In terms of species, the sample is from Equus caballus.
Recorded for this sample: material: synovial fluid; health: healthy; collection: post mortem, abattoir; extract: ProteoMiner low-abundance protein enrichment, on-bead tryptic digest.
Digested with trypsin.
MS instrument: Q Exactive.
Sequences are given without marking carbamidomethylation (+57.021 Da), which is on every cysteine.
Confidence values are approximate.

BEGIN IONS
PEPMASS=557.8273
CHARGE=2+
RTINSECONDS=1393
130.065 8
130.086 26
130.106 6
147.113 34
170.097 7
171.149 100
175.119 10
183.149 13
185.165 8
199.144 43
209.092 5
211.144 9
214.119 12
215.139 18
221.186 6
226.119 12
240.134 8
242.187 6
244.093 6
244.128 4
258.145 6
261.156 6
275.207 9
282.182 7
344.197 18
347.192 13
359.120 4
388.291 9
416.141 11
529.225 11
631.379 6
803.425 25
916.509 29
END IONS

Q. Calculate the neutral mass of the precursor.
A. 1113.640 Da, found by subtracting 1.00728 from the m/z and multiplying the difference by 2.

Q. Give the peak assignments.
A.
- y1, 147.11
- y2, 275.21
- y3, 388.29
- y5, 631.38
- y7, 803.43
- y8, 916.51
- b2, 199.14
- y1-NH3, 130.09
- a2, 171.15
- internal-LK, 242.19
- internal-DQ, 244.09
- internal-DQD, 359.12
- internal-GDQD, 416.14

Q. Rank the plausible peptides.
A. VVLGDQDLKK
Est. probability: 99%
Runners-up: -

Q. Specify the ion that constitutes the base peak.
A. m/z: 171.149 | Ion: a2 | Description: the first 2 residues (VV), charge 1+, minus CO

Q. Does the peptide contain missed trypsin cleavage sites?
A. 1 (after K9).

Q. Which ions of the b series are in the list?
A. b2.